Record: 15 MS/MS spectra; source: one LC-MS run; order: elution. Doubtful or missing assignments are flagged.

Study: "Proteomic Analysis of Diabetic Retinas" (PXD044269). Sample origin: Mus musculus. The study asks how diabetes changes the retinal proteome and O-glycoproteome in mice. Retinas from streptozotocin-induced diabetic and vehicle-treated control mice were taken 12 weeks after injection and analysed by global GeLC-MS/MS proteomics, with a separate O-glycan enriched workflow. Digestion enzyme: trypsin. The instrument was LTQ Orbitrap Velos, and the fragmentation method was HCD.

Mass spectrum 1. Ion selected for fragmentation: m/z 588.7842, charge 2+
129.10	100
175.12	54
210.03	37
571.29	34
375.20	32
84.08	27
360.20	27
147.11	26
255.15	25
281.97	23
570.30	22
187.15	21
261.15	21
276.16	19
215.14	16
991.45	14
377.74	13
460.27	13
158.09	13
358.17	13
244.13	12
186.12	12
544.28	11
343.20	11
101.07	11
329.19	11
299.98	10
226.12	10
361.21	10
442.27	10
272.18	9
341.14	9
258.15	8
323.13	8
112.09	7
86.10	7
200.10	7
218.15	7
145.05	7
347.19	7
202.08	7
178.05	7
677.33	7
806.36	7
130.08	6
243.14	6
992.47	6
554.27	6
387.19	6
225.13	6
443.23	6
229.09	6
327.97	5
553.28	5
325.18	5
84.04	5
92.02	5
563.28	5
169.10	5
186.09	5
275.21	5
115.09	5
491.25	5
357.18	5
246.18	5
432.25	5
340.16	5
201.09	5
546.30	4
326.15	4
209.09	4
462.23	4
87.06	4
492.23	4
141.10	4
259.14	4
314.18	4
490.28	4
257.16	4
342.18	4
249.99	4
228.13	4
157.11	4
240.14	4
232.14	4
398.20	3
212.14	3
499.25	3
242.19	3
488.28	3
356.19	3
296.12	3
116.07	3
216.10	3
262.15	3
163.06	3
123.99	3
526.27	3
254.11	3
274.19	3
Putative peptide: GKGQENTGETR
Reliability: 99%
Modified residues: none; Chemical formula: C45H77N17O20; Error: +0.7 ppm; Bonds covered: 8 of 10; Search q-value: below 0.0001; Taxon: Mus musculus
Peak assignments: 175.12: y1, 276.16: y2, 462.23: y4, 563.28: y5, 677.33: y6, 806.36: y7, 991.45: y9, 186.12: b2, 243.14: b3, 358.17: b7++, 157.11: y1-H2O, 158.09: y1-NH3, 259.14: y2-NH3, 169.10: b2-NH3, 225.13: b3-H2O, 226.12: b3-NH3, 84.04: imm. E-H2O, 84.08: imm. K-NH3, 87.06: imm. N, 101.07: imm. Q, 112.09: imm. R-NH3

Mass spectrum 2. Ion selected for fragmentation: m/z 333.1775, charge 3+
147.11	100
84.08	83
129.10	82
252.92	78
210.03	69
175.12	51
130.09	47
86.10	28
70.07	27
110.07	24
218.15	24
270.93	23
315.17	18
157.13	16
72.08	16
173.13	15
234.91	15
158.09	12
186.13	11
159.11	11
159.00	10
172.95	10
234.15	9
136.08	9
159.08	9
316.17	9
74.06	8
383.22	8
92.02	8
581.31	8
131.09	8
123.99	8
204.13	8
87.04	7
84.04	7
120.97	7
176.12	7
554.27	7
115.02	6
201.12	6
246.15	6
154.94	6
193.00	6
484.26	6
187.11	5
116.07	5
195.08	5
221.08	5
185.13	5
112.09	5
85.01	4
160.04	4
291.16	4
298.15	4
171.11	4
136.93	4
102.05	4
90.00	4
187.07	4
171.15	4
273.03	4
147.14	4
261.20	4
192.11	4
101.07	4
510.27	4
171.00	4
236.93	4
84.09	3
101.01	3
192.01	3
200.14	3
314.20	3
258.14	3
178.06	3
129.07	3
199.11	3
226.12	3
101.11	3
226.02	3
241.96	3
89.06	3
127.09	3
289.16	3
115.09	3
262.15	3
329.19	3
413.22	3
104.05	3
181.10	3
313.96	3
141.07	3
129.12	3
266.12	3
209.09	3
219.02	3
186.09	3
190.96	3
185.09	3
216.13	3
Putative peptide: KNSSPTHAR
Reliability: 90%
Modified residues: none; Chemical formula: C40H68N16O14; Error: +0.6 ppm; Bonds covered: 5 of 8; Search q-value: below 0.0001; Taxon: Mus musculus
Peak assignments: 175.12: y1, 246.15: y2, 383.22: y3, 192.11: y3++, 484.26: y4, 581.31: y5, 291.16: y5++, 158.09: y1-NH3, 226.12: b2-NH3, 101.11: a1, 70.07: imm. P, 74.06: imm. T, 84.08: imm. K-NH3, 110.07: imm. H, 112.09: imm. R-NH3, 176.12: y1 M+1

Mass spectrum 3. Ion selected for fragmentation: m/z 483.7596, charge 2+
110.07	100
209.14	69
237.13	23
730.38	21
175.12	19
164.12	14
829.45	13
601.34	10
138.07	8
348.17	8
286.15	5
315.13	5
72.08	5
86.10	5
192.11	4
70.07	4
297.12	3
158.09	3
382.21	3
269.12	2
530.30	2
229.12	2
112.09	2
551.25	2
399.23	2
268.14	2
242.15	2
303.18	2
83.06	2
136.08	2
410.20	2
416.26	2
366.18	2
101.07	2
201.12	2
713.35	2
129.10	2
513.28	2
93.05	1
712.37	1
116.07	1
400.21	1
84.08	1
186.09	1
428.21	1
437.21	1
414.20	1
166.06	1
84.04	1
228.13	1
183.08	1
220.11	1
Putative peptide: HVEANLQR
Reliability: 99%
Modified residues: none; Chemical formula: C40H67N15O13; Error: +0.4 ppm; Bonds covered: 7 of 7; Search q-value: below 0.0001
Peak assignments: 175.12: y1, 303.18: y2, 416.26: y3, 530.30: y4, 601.34: y5, 730.38: y6, 829.45: y7, 237.13: b2, 366.18: b3, 437.21: b4, 551.25: b5, 158.09: y1-NH3, 286.15: y2-NH3, 399.23: y3-NH3, 513.28: y4-NH3, 712.37: y6-H2O, 713.35: y6-NH3, 348.17: b3-H2O, 209.14: a2, 186.09: internal AN, 201.12: internal VE-CO, 228.13: internal NL, 229.12: internal VE, 242.15: internal LQ, 315.13: internal EAN, 414.20: internal VEAN, 428.21: internal EANL, 72.08: imm. V, 84.04: imm. E-H2O, 86.10: imm. L/I, 101.07: imm. Q, 110.07: imm. H, 112.09: imm. R-NH3

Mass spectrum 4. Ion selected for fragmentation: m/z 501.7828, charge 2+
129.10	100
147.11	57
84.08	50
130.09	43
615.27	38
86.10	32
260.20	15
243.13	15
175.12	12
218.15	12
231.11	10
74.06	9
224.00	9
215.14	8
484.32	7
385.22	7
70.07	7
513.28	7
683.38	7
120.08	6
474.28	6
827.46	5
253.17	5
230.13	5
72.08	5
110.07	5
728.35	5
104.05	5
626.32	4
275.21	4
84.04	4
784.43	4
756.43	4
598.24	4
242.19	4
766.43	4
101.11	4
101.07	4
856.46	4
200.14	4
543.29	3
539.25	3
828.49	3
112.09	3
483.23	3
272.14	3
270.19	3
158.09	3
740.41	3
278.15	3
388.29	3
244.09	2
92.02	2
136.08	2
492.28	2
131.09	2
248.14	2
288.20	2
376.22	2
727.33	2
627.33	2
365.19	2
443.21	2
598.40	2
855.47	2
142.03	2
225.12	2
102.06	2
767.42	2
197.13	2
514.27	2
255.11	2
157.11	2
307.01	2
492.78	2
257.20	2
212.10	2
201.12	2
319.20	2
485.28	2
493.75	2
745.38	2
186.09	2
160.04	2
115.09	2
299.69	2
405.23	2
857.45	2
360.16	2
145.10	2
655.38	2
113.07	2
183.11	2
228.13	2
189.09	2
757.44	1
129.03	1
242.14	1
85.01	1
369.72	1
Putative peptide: RDLDDLKK
Reliability: 95%
Modified residues: none; Chemical formula: C42H75N13O15; Error: +0.5 ppm; Bonds covered: 5 of 7; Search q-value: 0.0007; Taxon: Mus musculus
Peak assignments: 147.11: y1, 275.21: y2, 388.29: y3, 272.14: b2, 385.22: b3, 615.27: b5, 728.35: b6, 856.46: b7, 129.10: y1-H2O, 130.09: y1-NH3, 257.20: y2-H2O, 255.11: b2-NH3, 483.23: b4-NH3, 598.24: b5-NH3, 492.78: precursor-H2O++, 84.08: imm. K-NH3, 86.10: imm. L/I, 101.11: imm. K, 112.09: imm. R-NH3, 131.09: y1-NH3 M+1

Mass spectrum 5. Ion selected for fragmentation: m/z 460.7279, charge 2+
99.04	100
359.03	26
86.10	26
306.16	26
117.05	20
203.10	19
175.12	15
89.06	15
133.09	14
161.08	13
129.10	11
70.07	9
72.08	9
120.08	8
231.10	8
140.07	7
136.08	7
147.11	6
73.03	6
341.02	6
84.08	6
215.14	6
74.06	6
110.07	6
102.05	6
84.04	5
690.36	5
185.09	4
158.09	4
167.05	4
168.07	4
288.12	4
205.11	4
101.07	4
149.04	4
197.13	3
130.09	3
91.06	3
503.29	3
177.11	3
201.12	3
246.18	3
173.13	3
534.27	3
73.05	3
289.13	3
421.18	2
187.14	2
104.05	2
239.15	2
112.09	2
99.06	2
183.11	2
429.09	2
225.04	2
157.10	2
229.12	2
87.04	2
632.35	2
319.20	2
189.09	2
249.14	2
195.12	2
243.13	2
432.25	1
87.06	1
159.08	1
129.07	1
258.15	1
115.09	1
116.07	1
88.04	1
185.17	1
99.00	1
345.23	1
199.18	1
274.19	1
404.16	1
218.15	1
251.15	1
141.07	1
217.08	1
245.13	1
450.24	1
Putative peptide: TEGVIDMR
Reliability: 99%
Modified residues: none; Chemical formula: C37H65N11O14S; Error: -2.2 ppm; Bonds covered: 6 of 7; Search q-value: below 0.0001; Taxon: Mus musculus
Peak assignments: 175.12: y1, 306.16: y2, 421.18: y3, 534.27: y4, 690.36: y6, 231.10: b2, 288.12: b3, 158.09: y1-NH3, 289.13: y2-NH3, 404.16: y3-NH3, 74.06: a1, 203.10: a2, 72.08: imm. V, 84.04: imm. E-H2O, 86.10: imm. L/I, 88.04: imm. D, 102.05: imm. E, 104.05: imm. M, 112.09: imm. R-NH3

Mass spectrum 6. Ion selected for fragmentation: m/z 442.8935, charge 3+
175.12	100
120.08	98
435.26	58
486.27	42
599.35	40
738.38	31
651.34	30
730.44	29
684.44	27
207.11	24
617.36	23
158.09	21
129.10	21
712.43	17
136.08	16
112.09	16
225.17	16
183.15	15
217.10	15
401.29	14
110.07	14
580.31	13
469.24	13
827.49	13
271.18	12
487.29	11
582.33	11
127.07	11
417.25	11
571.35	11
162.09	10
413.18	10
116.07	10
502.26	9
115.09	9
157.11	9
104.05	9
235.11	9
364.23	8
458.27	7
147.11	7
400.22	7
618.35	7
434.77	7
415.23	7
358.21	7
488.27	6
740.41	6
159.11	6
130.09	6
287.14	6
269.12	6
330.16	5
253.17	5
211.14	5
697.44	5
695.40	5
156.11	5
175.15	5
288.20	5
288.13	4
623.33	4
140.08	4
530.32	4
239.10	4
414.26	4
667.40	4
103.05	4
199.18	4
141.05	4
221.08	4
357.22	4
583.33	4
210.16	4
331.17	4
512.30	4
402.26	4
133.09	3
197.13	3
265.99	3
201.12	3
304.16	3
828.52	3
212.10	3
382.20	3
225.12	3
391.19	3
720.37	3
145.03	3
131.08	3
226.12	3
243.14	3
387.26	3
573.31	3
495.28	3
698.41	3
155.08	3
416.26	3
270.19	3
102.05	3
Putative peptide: LLHMQMASGPNK
Reliability: 90%
Modified residues: none; Chemical formula: C56H95N17O16S2; Error: +0.2 ppm; Bonds covered: 9 of 11; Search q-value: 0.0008; Taxon: Mus musculus
Peak assignments: 147.11: y1, 131.08: y2++, 358.21: y3, 415.23: y4, 502.26: y5, 573.31: y6, 364.23: b3, 495.28: b4, 623.33: b5, 129.10: y1-H2O, 130.09: y1-NH3, 199.18: a2, 104.05: imm. M, 110.07: imm. H
Looks chimeric with: FSAYLER (2+, m/z 443.23): 175.12: y1, 235.11: b2, 304.16: y2, 417.25: y3, 580.31: y4, 651.34: y5, 738.38: y6

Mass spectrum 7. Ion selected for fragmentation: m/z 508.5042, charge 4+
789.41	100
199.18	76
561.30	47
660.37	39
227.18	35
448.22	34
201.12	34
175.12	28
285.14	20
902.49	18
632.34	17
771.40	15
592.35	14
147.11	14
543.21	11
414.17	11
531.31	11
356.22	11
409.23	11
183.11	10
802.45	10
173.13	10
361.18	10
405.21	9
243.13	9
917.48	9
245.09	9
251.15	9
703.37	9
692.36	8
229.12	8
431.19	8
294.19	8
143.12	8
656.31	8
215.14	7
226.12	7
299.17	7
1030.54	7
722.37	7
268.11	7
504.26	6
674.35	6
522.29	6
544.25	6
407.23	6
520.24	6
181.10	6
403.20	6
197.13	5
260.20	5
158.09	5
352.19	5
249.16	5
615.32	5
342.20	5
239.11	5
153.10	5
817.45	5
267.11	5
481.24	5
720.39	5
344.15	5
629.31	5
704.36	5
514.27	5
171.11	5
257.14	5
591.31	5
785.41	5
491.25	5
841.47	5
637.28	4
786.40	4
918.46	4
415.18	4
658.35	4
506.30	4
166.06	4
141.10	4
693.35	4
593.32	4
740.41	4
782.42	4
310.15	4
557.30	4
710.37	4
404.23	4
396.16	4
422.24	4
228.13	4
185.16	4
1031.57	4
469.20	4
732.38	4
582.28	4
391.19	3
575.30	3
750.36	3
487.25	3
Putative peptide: FHEEITPM(ox)LDGITNNRK
Reliability: 90%
Modified residues: oxidation on M8; Chemical formula: C87H139N25O29S; Error: -0.7 ppm; Bonds covered: 9 of 16; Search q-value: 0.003; Taxon: Mus musculus
Peak assignments: 147.11: y1, 632.34: y5, 802.45: y7, 917.48: y8, 1030.54: y9, 405.21: y14++++, 285.14: b2, 414.17: b3, 543.21: b4, 656.31: b5, 514.27: y4-NH3, 615.32: y5-NH3, 785.41: y7-NH3, 629.31: y11-NH3++, 257.14: a2, 504.26: precursor-NH3++++

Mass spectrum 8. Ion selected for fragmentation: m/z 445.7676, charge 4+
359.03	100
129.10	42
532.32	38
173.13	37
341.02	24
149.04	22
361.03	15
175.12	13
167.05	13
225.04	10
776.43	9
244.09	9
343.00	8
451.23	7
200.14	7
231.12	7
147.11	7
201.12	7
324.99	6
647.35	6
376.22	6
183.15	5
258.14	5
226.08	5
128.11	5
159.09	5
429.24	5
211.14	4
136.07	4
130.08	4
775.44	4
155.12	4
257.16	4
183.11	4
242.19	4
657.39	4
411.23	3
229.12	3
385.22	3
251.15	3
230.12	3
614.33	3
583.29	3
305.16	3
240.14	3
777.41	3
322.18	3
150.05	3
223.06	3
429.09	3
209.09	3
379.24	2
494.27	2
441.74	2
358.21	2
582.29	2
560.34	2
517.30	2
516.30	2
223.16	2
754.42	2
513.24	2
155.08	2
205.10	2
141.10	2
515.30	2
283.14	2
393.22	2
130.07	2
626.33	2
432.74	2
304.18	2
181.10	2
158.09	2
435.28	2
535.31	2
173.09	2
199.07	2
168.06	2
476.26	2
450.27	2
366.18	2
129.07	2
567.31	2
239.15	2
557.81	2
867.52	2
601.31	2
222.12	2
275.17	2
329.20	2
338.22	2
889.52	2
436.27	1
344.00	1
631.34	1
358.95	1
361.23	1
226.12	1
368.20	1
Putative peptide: LKHLDFLKQPLATQK
Reliability: 90%
Modified residues: none; Chemical formula: C83H138N22O21; Error: +0.3 ppm; Bonds covered: 10 of 14; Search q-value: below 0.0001; Taxon: Mus musculus
Peak assignments: 147.11: y1, 275.17: y2, 376.22: y3, 560.34: y5, 657.39: y6, 329.20: y6++, 242.19: b2, 379.24: b3, 304.18: b5++, 754.42: b6, 867.52: b7, 129.10: y1-H2O, 130.08: y1-NH3, 258.14: y2-NH3, 358.21: y3-H2O, 429.24: y4-H2O, 361.23: b3-H2O

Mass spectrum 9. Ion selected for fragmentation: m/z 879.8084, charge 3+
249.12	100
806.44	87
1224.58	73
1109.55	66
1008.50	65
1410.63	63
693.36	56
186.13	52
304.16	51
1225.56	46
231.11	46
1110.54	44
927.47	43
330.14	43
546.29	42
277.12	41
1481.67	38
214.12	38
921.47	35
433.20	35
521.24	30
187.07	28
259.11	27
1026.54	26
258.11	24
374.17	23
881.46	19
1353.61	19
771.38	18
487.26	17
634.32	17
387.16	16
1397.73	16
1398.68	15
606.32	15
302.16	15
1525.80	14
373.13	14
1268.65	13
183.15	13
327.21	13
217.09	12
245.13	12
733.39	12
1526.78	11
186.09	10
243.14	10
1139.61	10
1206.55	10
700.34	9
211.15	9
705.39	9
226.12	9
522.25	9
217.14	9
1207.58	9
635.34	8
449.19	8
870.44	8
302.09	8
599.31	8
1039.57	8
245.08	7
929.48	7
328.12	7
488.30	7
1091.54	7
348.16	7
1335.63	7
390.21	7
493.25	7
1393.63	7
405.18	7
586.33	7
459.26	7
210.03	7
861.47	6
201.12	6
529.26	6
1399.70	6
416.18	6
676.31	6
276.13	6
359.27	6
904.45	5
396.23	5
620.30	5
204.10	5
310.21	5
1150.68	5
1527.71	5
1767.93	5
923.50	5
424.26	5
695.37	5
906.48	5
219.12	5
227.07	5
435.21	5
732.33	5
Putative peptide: NVLSM(ox)PIVNKKEEIVGVATFYNR
Reliability: 99%
Modified residues: oxidation on M5; Chemical formula: C118H193N31O35S; Error: +1.4 ppm; Bonds covered: 11 of 22; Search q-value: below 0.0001
Peak assignments: 700.34: y5, 771.38: y6, 870.44: y7, 927.47: y8, 1026.54: y9, 1139.61: y10, 1268.65: y11, 1397.73: y12, 1525.80: y13, 214.12: b2, 327.21: b3, 806.44: b14++, 1767.93: b16, 396.23: b4-H2O, 186.13: a2

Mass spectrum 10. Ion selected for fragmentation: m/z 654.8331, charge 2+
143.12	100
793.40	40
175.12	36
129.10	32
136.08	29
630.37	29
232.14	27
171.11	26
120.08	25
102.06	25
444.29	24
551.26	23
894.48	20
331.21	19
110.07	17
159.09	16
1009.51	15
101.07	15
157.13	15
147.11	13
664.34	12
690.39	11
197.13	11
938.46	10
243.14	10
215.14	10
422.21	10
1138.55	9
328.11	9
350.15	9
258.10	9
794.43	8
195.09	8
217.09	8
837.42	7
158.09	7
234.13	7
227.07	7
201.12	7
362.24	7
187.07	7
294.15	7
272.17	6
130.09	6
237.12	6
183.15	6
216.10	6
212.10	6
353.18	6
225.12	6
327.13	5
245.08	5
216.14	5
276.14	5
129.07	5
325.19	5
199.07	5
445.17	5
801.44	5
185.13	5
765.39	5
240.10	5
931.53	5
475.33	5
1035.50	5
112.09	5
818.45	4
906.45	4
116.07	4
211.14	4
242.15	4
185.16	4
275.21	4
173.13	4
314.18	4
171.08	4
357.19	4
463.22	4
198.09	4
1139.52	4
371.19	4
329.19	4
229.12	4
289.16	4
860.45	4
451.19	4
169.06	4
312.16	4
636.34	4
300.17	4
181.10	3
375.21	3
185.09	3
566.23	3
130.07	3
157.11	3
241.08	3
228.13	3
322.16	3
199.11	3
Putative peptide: GIEDTYWLVGR
Reliability: 99%
Modified residues: none; Chemical formula: C60H89N15O18; Error: +0.5 ppm; Bonds covered: 8 of 10; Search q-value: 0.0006; Taxon: Mus musculus
Peak assignments: 175.12: y1, 232.14: y2, 331.21: y3, 444.29: y4, 630.37: y5, 894.48: y7, 1009.51: y8, 1138.55: y9, 171.11: b2, 157.11: y1-H2O, 158.09: y1-NH3, 314.18: y3-NH3, 143.12: a2, 102.06: imm. E, 112.09: imm. R-NH3, 136.08: imm. Y, 159.09: imm. W

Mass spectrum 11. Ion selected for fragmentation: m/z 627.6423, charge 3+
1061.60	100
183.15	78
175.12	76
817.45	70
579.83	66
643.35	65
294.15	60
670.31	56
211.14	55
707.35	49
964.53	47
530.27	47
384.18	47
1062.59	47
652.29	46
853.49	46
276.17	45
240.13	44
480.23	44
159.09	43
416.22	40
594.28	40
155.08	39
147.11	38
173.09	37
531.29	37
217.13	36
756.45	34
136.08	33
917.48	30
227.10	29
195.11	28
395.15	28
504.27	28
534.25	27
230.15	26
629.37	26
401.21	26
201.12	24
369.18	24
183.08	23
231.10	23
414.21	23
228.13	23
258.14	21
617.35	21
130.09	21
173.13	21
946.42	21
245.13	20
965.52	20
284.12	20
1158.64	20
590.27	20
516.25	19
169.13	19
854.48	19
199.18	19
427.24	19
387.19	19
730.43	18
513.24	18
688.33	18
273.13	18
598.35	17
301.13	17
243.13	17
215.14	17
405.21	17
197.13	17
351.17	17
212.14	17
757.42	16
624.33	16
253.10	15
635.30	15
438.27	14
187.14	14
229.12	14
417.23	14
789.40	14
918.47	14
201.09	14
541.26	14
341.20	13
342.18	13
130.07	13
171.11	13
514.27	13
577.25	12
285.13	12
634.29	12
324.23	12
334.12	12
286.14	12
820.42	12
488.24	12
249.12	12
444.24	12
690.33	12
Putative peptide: EATEKEFEPLLNWM(ox)K
Reliability: 99%
Modified residues: oxidation on M14; Chemical formula: C85H129N19O27S; Error: +1.3 ppm; Bonds covered: 7 of 14; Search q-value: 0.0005; Taxon: Mus musculus
Peak assignments: 147.11: y1, 294.15: y2, 480.23: y3, 594.28: y4, 707.35: y5, 917.48: y7, 201.09: b2, 130.09: y1-NH3, 230.15: y2-CH4SO, 416.22: y3-CH4SO, 530.27: y4-CH4SO, 577.25: y4-NH3, 643.35: y5-CH4SO, 690.33: y5-NH3, 853.49: y7-CH4SO, 183.08: b2-H2O, 284.12: b3-H2O, 541.26: b5-H2O, 670.31: b6-H2O, 946.42: b8-H2O, 173.09: a2, 159.09: imm. W

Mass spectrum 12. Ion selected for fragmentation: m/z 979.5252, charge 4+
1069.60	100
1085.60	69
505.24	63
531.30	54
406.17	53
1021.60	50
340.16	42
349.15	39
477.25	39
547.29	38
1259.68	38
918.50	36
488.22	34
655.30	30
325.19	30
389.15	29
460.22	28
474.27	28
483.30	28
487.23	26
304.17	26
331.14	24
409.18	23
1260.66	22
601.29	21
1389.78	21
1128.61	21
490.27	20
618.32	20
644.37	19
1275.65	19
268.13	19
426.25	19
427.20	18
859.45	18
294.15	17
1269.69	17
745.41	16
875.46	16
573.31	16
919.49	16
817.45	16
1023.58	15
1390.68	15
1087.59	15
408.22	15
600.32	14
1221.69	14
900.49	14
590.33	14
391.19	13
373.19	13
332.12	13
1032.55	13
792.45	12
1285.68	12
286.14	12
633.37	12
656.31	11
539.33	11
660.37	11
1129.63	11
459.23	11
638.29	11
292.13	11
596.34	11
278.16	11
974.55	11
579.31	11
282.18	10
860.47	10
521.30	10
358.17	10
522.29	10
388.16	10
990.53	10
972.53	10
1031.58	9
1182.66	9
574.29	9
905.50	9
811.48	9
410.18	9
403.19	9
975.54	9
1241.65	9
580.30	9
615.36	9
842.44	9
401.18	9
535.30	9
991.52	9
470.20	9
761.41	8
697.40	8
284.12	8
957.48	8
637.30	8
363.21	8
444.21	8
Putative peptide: NSFGVIPSTPLAIHTPLMPNQSIDVSLPLNTLGPVM(ox)K
Reliability: 65%
Lower-ranked matches: NSFGVIPSTPLAIHTPLM(ox)PNQSIDVSLPLNTLGPVMK, probability 20%
Taxon: Mus musculus
Peak assignments under the best match: 294.15: y2, 490.27: y4, 547.29: y5, 1085.60: y10, 972.53: y27+++, 349.15: b3, 406.17: b4, 505.24: b5, 618.32: b6, 1021.60: y10-CH4SO, 905.50: y17-H2O++, 332.12: b3-NH3, 388.16: b4-H2O, 389.15: b4-NH3, 487.23: b5-H2O, 488.22: b5-NH3, 600.32: b6-H2O, 477.25: a5, 590.33: a6, 282.18: internal PLA, 292.13: internal SFG, 325.19: internal PLN, 340.16: internal PNQ, 401.18: internal GPVM(ox), 444.21: internal QSID, 596.34: internal PLNTLG

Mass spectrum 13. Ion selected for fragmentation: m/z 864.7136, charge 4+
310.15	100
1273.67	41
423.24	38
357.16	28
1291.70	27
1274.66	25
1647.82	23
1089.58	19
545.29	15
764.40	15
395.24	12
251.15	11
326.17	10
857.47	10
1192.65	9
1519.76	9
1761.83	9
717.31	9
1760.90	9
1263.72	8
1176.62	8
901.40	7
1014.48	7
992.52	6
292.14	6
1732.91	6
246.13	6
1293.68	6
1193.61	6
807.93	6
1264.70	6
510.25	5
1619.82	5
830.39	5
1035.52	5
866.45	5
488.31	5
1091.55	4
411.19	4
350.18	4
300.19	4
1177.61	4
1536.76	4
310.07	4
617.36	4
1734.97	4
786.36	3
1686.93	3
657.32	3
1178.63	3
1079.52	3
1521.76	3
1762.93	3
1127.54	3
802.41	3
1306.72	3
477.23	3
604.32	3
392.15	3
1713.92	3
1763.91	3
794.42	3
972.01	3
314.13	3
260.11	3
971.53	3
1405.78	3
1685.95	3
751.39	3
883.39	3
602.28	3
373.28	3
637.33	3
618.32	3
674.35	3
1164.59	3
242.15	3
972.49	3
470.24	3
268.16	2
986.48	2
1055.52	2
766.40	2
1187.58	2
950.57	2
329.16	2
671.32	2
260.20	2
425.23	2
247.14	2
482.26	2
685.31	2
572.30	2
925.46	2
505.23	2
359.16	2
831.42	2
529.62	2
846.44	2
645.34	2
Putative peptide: TAHIPEDAKDRIPGIVPMQIPSPEVFEDLIK
Reliability: 99%
Modified residues: none; Chemical formula: C156H251N39O47S; Error: +2.4 ppm; Bonds covered: 18 of 30; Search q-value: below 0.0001; Taxon: Mus musculus
Peak assignments: 260.20: y2, 373.28: y3, 488.31: y4, 617.36: y5, 992.52: y8, 1089.58: y9, 545.29: y9++, 1176.62: y10, 1273.67: y11, 637.33: y11++, 310.15: b3, 423.24: b4, 482.26: b9++, 674.35: b12++, 751.39: b14++, 807.93: b15++, 1713.92: b16, 857.47: b16++, 604.32: b17+++, 971.53: b18++, 1035.52: b19++, 292.14: b3-H2O, 395.24: a4, 242.15: internal QI, 251.15: internal HI, 260.11: internal MQ, 268.16: internal IPG, 314.13: internal SPE, 326.17: internal PEV, 357.16: internal PMQ, 411.19: internal PSPE, 470.24: internal PMQI, 505.23: internal EVFE, 510.25: internal PSPEV, 602.28: internal PEVFE, 657.32: internal PSPEVF

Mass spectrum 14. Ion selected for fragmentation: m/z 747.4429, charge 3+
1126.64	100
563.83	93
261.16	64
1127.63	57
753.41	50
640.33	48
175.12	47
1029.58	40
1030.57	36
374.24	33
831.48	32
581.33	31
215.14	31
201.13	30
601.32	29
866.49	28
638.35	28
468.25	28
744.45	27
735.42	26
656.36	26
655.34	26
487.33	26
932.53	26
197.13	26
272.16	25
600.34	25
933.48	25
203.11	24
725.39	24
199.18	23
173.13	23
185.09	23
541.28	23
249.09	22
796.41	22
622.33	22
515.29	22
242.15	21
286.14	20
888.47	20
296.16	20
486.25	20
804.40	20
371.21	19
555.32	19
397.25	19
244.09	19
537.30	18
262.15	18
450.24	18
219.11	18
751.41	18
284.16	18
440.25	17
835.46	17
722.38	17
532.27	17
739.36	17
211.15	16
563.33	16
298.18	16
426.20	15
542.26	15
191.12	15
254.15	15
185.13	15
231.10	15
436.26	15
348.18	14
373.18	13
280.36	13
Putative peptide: TTTLSILTGLLPPTSGTVLIGGK
Reliability: 90%
Modified residues: none; Chemical formula: C101H178N24O32; Error: +1.3 ppm; Bonds covered: 9 of 22; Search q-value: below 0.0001; Taxon: Mus musculus
Peak assignments: 261.16: y3, 374.24: y4, 487.33: y5, 744.45: y8, 932.53: y10, 1029.58: y11, 515.29: y11++, 1126.64: y12, 563.83: y12++, 203.11: b2, 831.48: b8, 555.32: y12-NH3++, 185.09: b2-H2O, 286.14: b3-H2O, 486.25: b5-H2O

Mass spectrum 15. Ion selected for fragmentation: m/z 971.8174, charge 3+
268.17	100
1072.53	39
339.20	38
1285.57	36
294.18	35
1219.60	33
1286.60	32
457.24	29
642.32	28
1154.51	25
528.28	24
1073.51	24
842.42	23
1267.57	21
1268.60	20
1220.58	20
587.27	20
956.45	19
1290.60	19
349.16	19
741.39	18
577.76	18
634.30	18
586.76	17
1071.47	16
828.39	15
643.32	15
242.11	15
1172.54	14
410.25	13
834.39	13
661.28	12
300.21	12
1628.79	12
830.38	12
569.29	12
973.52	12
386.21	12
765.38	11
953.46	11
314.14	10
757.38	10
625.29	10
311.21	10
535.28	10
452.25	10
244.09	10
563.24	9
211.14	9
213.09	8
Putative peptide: GPSPLTM(ox)GAQDTLPVAAAFTETVNAYFK
Reliability: 99%
Modified residues: oxidation on M7; Chemical formula: C131H201N31O42S; Error: +1.3 ppm; Bonds covered: 12 of 27; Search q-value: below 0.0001; Taxon: Mus musculus
Peak assignments: 294.18: y2, 457.24: y3, 528.28: y4, 642.32: y5, 741.39: y6, 1072.53: y9, 1219.60: y10, 242.11: b3, 452.25: b5, 828.39: b9, 956.45: b10, 1071.47: b11, 625.29: y5-NH3, 953.46: y8-H2O, 757.38: y14-H2O++, 535.28: b6-H2O, 1154.51: b12-H2O, 211.14: internal PL, 268.17: internal PVA, 339.20: internal PVAA, 386.21: internal TVNA